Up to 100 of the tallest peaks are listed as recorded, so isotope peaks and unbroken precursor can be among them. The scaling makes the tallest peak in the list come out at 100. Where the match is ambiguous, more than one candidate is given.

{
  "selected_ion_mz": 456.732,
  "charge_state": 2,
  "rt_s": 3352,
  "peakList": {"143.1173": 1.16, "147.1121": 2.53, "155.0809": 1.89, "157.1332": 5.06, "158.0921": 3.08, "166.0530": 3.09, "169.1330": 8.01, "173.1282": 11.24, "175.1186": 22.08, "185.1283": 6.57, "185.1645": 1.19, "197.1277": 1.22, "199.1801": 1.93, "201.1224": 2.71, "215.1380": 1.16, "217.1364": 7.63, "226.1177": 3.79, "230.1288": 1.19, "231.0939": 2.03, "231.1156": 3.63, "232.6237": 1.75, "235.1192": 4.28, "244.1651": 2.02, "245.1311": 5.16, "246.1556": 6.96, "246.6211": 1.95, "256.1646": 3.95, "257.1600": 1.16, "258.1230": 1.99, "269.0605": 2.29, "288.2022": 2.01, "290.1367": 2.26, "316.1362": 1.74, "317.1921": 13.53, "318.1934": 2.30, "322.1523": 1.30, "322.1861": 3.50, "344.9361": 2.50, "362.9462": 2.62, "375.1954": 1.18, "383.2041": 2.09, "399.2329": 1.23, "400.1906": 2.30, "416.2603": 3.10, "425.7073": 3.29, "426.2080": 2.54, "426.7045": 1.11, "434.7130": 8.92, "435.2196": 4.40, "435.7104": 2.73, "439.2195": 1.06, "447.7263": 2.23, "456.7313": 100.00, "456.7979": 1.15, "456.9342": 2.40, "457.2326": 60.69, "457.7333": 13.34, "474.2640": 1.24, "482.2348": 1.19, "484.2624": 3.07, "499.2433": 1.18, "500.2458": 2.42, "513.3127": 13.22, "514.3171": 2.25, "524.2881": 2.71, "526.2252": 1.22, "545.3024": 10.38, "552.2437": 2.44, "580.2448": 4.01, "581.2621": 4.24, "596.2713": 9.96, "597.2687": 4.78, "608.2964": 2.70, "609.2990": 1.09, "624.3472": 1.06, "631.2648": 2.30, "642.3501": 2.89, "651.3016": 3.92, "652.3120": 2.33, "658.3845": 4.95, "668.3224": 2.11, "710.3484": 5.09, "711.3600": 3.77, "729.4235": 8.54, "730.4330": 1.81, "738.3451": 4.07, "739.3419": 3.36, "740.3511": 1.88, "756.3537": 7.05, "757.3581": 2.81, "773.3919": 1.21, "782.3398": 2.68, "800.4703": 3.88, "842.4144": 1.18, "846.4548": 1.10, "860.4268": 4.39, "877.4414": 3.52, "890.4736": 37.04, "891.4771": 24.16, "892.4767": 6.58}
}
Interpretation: unassigned
Observed mass: 911.449 Da

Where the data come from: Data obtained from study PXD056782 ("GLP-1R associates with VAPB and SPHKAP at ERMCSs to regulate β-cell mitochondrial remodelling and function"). The sample was obtained from Rattus norvegicus. For digestion, trypsin was used. Setup: Q Exactive, HCD.